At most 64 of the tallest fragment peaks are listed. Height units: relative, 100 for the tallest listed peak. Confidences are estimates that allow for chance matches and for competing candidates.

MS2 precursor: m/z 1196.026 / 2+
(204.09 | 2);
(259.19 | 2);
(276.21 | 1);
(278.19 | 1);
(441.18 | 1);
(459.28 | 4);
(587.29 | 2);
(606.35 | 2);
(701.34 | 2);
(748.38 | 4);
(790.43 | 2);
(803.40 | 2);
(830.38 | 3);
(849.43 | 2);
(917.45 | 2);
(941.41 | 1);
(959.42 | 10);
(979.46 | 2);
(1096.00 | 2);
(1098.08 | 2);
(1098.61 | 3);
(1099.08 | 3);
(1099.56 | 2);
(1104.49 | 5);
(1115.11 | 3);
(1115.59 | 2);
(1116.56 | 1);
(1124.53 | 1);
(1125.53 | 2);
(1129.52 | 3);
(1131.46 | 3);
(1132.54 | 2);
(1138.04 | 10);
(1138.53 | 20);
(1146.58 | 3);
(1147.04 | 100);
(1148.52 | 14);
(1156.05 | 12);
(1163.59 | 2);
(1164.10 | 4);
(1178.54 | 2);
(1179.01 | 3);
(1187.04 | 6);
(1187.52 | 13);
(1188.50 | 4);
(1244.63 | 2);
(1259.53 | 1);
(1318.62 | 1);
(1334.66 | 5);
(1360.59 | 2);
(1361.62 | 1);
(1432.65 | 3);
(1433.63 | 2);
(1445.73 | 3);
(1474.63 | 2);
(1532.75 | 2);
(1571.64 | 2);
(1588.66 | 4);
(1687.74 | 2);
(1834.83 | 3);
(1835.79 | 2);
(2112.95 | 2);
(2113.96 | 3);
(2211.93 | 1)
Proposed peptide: IR(+6.02)NS(+79.97)FVNNTQGDEENGFSDR(+6.02)
Reliability: 0.99
PTMs: a heavy SILAC label on R2, phosphorylation on S4 and a heavy SILAC label on R20 | Theoretical neutral mass: 2390.0327 Da | Matched intensity: 58% | Bonds covered: 12 of 19 | Residues whose order the peaks leave open: I1-R2, N3-S4, G11-D12, G16-R20
Fragment annotation:
(204.09 | 2) <n/a>;
(259.19 | 2) <b(2)-NH3>;
(276.21 | 1) <b(2)>;
(278.19 | 1) <n/a>;
(441.18 | 1) <n/a>;
(459.28 | 4) <b(4)-H3PO4>;
(587.29 | 2) <y(5)>;
(606.35 | 2) <b(5)-H3PO4>;
(701.34 | 2) <y(6)>;
(748.38 | 4) <n/a>;
(790.43 | 2) <n/a>;
(803.40 | 2) <b(6)>;
(830.38 | 3) <y(7)>;
(849.43 | 2) <n/a>;
(917.45 | 2) <b(7)>;
(941.41 | 1) <y(8)-H2O>;
(959.42 | 10) <y(8)>;
(979.46 | 2) <n/a>;
(1096.00 | 2) <n/a>;
(1098.08 | 2) <n/a>;
(1098.61 | 3) <n/a>;
(1099.08 | 3) <n/a>;
(1099.56 | 2) <n/a>;
(1104.49 | 5) <n/a>;
(1115.11 | 3) <n/a>;
(1115.59 | 2) <n/a>;
(1116.56 | 1) <n/a>;
(1124.53 | 1) <n/a>;
(1125.53 | 2) <n/a>;
(1129.52 | 3) <n/a>;
(1131.46 | 3) <y(10)>;
(1132.54 | 2) <b(9)>;
(1138.04 | 10) <n/a>;
(1138.53 | 20) <n/a>;
(1146.58 | 3) <n/a>;
(1147.04 | 100) <precursor-H3PO4++>;
(1148.52 | 14) <n/a>;
(1156.05 | 12) <n/a>;
(1163.59 | 2) <n/a>;
(1164.10 | 4) <n/a>;
(1178.54 | 2) <n/a>;
(1179.01 | 3) <n/a>;
(1187.04 | 6) <precursor-H2O++>;
(1187.52 | 13) <precursor-NH3++>;
(1188.50 | 4) <n/a>;
(1244.63 | 2) <n/a>;
(1259.53 | 1) <y(11)>;
(1318.62 | 1) <n/a>;
(1334.66 | 5) <b(12)-H3PO4>;
(1360.59 | 2) <y(12)>;
(1361.62 | 1) <n/a>;
(1432.65 | 3) <b(12)>;
(1433.63 | 2) <n/a>;
(1445.73 | 3) <n/a>;
(1474.63 | 2) <y(13)>;
(1532.75 | 2) <n/a>;
(1571.64 | 2) <y(14)-NH3>;
(1588.66 | 4) <y(14)>;
(1687.74 | 2) <y(15)>;
(1834.83 | 3) <y(16)>;
(1835.79 | 2) <n/a>;
(2112.95 | 2) <b(19)-H3PO4>;
(2113.96 | 3) <b(19)-H3PO4 13C>;
(2211.93 | 1) <n/a>

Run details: Sample: Homo sapiens. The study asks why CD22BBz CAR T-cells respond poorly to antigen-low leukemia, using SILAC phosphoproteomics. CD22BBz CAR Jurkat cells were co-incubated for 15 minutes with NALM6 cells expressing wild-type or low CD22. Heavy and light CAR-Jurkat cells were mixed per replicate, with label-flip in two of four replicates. Conditions of this sample: strain: Jurkat (CD22BBz CAR clone) co-incubated with NALM6; material: cells; time: 15 min co-incubation; extract: phosphopeptides (TiO2 and Fe-NTA enrichment); fraction: high pH fraction 11. The digest was prepared with trypsin. The spectra come from Q Exactive HF-X, and fragmentation was by HCD.